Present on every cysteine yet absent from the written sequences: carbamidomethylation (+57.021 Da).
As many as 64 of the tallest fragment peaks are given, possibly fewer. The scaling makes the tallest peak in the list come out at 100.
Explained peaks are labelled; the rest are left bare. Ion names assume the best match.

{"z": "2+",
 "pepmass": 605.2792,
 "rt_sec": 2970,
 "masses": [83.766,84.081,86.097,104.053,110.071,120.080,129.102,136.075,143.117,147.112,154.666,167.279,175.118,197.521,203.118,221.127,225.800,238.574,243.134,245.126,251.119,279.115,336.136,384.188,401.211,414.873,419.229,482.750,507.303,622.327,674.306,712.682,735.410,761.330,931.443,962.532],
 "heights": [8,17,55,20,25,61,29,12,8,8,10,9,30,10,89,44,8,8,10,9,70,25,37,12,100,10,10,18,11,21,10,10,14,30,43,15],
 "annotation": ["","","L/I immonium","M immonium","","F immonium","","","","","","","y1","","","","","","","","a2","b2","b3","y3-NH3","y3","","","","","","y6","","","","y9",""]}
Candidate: FMGLSSADPER
Chance of being right: 99%
PTMs: none; Chemical formula: C51H80N14O18S; Precursor error: -4.7 ppm; Bonds covered: 5 of 10; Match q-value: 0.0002; Protein match: Type 2 DNA topoisomerase 6 subunit A (top6A, A0A0K2GCU4); Position in protein: 281-291; Taxon: Nitrospira moscoviensis; Stretches of unproven order: F1-M2, L4-S5, S6-D8, P9-E10

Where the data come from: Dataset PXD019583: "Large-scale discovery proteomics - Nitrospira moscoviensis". The sample was sourced from Nitrospira moscoviensis. Sample conditions: run type: fraction series; strain: M-1; genome: NZ_CP011801.1; material: cells; medium: NOB mineral salts medium with nitrite; setting: membrane bioreactor, steady state; extract: soluble protein fraction, high pH reversed-phase fractionated; fraction: high pH fraction 5. Cleavage enzyme: trypsin. The mass spectrometer used for acquisition was Q Exactive.